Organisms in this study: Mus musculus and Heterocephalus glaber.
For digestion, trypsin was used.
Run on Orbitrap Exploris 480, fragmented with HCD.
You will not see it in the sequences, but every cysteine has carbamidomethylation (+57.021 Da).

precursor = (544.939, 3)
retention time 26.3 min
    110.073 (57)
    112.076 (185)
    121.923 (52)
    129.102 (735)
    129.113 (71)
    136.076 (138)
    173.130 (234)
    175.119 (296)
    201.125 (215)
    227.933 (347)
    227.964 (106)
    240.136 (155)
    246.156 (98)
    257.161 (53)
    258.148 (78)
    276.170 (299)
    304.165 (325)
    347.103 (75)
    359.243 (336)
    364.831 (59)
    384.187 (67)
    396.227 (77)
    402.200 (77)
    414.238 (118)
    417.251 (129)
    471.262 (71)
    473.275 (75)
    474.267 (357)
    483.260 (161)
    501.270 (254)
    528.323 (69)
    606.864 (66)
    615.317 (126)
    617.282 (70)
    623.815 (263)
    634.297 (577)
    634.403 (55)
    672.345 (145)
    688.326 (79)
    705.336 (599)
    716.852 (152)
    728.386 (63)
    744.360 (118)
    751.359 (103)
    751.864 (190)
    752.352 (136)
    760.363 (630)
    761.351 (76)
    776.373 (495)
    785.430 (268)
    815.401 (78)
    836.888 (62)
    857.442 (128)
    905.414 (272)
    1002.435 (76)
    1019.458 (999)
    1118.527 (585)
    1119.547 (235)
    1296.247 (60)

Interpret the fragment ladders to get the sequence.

Precursor (3+) at m/z 544.939: neutral mass 1631.795 Da.

For the y series, read from the C-terminus and start from water plus a proton (19.018):
y1 175.119: +156.101 = R
y2 246.156: +71.037 = A
y3 359.243: +113.087 = L/I
y4 474.267: +115.024 = D
y5 634.297: +160.030 = C(+57.02)
y6 705.336: +71.039 = A
y7 776.373: +71.037 = A
y8 905.414: +129.041 = E
y9 1019.458: +114.044 = N
y10 1118.527: +99.069 = V
From the last y ion to the whole peptide (MH+): 514.28 = a gap, left open

b series, read from the N-terminus, beginning at a proton (1.007):
b2 201.125: +200.118 = possibly L/I + S, or T + V
b3 258.148: +57.023 = G
b? 728.386: +470.238 = a gap, left open
b? 857.442: +129.056 = E

Given the precursor mass, the b ion at 258.148 and the y ion at 1118.527 break bonds that are 257.13 apart: possibly A + W, or E + K, or R + T

What the steps support is <200.118>G<257.13>VNEAACDLAR; they leave the rest open. L stands for leucine or isoleucine, which have the same mass.

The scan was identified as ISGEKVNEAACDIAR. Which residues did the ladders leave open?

IS accounts for the 200.118 gap (calc. 200.116).
EK accounts for the 257.13 gap (calc. 257.138).
Whole peptide: calculated 1631.794 Da, measured 1631.795.

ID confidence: very strong
Peak annotations: y1 = 175.119; y2 = 246.156; y3 = 359.243; y4 = 474.267; y5 = 634.297; y6 = 705.336; y7 = 776.373; y8 = 905.414; y9 = 1019.458; y10 = 1118.527; y11²⁺ = 623.815; y13²⁺ = 716.852; y14²⁺ = 760.363; b2 = 201.125; b3 = 258.148; b7 = 728.386; b8 = 857.442; y9-NH3 = 1002.435; y14-H2O²⁺ = 751.359; b3-H2O = 240.136; a2 = 173.130; ACD internal = 347.103; SGEK internal = 402.200; GEKV internal = 414.238; immonium R = 129.113